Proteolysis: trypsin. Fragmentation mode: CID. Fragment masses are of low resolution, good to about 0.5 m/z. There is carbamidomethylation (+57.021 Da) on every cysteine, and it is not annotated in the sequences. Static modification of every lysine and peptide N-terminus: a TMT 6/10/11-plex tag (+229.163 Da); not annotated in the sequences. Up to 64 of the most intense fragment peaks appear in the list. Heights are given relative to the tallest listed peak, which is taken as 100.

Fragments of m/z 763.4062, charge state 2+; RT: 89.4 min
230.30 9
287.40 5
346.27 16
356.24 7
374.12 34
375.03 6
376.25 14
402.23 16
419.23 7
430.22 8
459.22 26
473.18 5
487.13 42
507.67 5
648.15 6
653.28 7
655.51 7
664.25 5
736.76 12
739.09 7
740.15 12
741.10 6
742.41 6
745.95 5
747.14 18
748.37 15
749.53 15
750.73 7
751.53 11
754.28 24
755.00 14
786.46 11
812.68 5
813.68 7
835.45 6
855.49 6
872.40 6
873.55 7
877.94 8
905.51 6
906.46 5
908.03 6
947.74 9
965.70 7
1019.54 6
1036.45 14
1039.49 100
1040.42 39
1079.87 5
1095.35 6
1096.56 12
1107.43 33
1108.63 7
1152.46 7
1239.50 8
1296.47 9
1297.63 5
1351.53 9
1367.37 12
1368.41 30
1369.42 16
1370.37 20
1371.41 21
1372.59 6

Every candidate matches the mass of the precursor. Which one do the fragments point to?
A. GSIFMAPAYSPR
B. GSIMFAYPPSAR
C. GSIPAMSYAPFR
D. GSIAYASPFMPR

Choice C, GSIPAMSYAPFR. How many b and y ions match? 7 for A, 10 for B, 15 for C and 7 for D.

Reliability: 0.99
Marked peaks: 346.27 a2, 356.24 b2-H2O, 374.12 b2, 375.03 b2 M+1, 402.23 y3-NH3, 419.23 y3, 459.22 a3, 473.18 y4-NH3, 487.13 b3, 653.28 y5, 655.51 b5, 740.15 y6, 741.10 y6 M+1, 754.28 p-H2O++, 786.46 b6, 855.49 b7-H2O, 873.55 b7, 1036.45 b8, 1039.49 y9, 1040.42 y9 M+1, 1107.43 b9, 1152.46 y10, 1239.50 y11, 1351.53 b11